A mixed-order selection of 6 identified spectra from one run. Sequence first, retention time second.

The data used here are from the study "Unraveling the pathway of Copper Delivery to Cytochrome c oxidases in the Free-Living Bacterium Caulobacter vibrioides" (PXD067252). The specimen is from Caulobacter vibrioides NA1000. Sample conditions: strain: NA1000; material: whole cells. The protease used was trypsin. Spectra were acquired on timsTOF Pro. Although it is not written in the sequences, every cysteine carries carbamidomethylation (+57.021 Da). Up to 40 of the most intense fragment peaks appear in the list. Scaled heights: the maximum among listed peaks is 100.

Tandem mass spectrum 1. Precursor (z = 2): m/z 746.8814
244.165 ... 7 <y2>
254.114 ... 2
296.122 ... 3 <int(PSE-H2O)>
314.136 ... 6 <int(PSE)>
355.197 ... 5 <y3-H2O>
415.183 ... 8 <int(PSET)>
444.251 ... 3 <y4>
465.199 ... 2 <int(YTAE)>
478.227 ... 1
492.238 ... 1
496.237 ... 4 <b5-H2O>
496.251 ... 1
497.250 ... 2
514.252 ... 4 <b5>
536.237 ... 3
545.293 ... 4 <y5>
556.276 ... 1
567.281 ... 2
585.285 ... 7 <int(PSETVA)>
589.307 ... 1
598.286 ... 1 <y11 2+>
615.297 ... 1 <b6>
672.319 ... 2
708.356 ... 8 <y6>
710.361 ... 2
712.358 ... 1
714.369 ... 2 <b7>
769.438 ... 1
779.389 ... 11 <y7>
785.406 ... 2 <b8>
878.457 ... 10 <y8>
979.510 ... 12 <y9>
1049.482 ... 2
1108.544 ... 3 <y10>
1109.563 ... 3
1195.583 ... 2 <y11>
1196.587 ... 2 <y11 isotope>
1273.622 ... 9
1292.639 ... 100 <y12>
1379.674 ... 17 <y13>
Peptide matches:
1. ISPSETVAYTAEPK (almost certain)
tR = 28.0 min

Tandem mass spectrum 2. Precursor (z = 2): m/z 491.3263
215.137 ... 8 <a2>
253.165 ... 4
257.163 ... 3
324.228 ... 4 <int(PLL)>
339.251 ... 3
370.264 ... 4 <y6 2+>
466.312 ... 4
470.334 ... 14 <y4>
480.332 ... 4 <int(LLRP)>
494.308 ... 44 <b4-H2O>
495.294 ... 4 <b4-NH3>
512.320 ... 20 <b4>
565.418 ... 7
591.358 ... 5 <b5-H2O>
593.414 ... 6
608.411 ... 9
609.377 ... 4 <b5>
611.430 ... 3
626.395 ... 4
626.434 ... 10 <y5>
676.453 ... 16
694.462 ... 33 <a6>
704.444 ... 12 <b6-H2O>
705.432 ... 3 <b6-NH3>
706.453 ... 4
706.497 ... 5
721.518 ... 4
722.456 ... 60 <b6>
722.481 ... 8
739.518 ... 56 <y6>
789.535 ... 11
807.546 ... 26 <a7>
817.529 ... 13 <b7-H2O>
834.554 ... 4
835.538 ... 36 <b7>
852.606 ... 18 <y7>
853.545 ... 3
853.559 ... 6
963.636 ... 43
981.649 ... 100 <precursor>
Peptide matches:
1. ELLRPLLK (almost certain)
tR = 32.8 min

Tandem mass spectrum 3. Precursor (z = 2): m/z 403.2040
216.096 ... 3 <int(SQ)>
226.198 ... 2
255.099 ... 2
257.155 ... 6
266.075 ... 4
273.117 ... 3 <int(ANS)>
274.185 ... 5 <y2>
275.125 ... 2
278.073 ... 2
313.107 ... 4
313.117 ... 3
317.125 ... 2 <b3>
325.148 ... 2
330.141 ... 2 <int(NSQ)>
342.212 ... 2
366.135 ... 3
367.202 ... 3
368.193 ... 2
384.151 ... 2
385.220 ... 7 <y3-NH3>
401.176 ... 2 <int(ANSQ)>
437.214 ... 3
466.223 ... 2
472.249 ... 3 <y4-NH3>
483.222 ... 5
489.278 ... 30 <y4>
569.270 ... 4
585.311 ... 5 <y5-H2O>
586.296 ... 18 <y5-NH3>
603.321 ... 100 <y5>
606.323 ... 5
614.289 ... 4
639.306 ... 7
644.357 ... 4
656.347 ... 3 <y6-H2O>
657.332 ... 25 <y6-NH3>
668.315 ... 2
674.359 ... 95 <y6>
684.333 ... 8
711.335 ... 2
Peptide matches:
1. MANSQVR (almost certain)
tR = 11.2 min

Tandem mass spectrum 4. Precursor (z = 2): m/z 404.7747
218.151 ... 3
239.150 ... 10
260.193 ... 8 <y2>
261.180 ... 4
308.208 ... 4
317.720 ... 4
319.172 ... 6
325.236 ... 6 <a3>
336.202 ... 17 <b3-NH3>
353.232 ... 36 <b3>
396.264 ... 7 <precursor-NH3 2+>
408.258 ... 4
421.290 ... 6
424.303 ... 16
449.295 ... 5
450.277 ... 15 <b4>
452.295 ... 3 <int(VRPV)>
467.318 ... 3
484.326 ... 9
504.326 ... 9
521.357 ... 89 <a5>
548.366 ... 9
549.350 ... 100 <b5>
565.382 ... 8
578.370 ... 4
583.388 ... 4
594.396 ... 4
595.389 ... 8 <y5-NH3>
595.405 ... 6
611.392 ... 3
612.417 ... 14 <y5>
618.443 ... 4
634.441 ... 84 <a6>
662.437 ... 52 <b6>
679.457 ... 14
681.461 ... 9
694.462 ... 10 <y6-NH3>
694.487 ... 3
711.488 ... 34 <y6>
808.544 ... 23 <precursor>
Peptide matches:
1. PVRPVLK (almost certain)
tR = 17.5 min

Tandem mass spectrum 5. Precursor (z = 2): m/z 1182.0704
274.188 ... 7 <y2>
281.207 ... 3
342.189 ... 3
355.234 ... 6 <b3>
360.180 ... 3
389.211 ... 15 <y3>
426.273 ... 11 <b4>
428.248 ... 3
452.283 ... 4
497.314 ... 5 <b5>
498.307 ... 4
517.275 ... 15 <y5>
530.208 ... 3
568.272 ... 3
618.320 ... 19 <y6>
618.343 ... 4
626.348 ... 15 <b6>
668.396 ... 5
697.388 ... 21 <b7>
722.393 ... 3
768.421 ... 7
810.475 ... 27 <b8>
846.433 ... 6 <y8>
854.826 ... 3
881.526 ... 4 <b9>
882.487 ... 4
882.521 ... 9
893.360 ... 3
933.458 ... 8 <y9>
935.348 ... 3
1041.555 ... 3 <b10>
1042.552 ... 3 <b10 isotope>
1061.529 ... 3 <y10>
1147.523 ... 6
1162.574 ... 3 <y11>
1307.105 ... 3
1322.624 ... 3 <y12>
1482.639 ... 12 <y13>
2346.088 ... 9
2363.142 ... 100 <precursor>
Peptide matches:
1. LIQAAEALACCTQSDITGADVR (almost certain)
tR = 38.7 min

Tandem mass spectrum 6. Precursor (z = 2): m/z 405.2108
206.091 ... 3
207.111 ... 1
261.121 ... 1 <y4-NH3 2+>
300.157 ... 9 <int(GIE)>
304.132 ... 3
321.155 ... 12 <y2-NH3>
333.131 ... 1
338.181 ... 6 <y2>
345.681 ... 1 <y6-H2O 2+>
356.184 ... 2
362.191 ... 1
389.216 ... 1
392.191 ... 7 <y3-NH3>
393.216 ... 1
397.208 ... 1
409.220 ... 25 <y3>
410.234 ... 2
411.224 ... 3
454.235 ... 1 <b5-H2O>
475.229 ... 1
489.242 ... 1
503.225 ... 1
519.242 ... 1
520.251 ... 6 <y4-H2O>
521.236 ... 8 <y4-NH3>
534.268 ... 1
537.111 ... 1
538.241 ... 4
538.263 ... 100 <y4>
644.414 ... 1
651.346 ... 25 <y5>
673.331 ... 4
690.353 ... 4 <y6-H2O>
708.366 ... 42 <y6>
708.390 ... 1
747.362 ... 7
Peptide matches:
1. TGIEAYR (almost certain)
tR = 19.8 min